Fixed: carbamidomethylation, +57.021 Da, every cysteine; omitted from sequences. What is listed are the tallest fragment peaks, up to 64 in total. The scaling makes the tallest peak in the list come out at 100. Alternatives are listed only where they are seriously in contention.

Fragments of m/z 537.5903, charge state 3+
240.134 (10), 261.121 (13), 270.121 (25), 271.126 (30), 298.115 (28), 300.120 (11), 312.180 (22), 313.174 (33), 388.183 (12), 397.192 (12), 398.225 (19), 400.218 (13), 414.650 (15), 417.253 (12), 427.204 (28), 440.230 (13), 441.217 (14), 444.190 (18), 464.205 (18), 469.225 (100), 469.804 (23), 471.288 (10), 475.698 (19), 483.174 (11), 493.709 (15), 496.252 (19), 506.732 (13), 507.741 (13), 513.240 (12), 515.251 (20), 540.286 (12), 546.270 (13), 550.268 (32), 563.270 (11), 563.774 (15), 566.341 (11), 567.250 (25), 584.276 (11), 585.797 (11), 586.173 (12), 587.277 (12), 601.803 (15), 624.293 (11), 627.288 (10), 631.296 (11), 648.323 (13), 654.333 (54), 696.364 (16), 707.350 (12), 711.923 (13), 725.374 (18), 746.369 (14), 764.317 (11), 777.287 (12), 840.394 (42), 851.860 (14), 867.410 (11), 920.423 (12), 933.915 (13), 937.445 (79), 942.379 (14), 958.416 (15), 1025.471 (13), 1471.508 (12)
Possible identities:
* EWGLTSPDANIDHR - 99%
PTMs: none
Molecular formula: C69H103N21O24
Matched intensity: 39%
Bonds covered: 10 of 13
Protein: DUF1287 domain-containing protein (CCNA_01443, A0A0H3C837)
Location: 107-120
Protein's organism: Caulobacter vibrioides
Marked peaks: b2-H2O 298.115; internal SPD 300.120; y2 312.180; y3 427.204; y8^2+ 469.225; y4 540.286; y10^2+ 563.270; y10^2+ M+1 563.774; b5 587.277; y12^2+ 648.323; y5 654.333; y6-H2O 707.350; y6 725.374; y7 840.394; y8-NH3 920.423; y8 937.445

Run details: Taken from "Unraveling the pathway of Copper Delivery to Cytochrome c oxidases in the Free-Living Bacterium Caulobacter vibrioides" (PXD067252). Organism: Caulobacter vibrioides NA1000. Experimental condition: strain: NA1000; material: whole cells. The sample was digested using trypsin. The peptides were measured on timsTOF Pro.